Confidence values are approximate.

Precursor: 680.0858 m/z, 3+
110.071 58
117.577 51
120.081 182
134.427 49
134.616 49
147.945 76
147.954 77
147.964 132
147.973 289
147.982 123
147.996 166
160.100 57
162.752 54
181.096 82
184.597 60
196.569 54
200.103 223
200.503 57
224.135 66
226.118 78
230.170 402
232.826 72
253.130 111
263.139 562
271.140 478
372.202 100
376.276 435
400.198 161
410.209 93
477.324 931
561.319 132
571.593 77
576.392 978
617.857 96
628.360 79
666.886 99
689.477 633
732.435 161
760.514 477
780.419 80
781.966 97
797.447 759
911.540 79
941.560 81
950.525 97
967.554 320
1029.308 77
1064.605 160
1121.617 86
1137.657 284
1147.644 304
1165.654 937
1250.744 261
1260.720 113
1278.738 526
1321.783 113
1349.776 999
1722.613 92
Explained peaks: 376.276: y(1) +K[+229.1629], 477.324: y(2) +T, 576.392: y(3) +V, 689.477: y(4) +I, 760.514: y(5) +A, 797.447: b(5), 967.554: b(7) +LG, 1064.605: b(8) +P, 1165.654: b(9) +T, 1278.738: b(10) +I, 1349.776: b(11) +A, 780.419: b(5)-NH3, 950.525: b(7)-NH3, 1147.644: b(9)-H2O, 1260.720: b(10)-H2O, 1137.657: a(9), 1250.744: a(10), 1321.783: a(11), 226.118: PQ internal, 230.170: whole tag
First choice: [+229.1629]-ARPQDLGPTIAIVTK[+229.1629] - 0.99
PTMs: a TMT 6/10/11-plex tag on the N-terminus and a TMT 6/10/11-plex tag on K15 | Theoretical neutral mass: 2037.2352 Da | Mass error: +0.2 ppm | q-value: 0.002 | Protein: TBC1 domain family member 5 (TBC1D5, A0A8P0TEM5) | Taxon: Canis lupus | Termini: one end was not made by the enzyme

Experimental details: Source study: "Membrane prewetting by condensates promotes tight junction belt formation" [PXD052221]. Taxonomy: Canis lupus familiaris. Sample details: strain: MDCK-II. The digestion used trypsin. The instrument used was Orbitrap Fusion Lumos.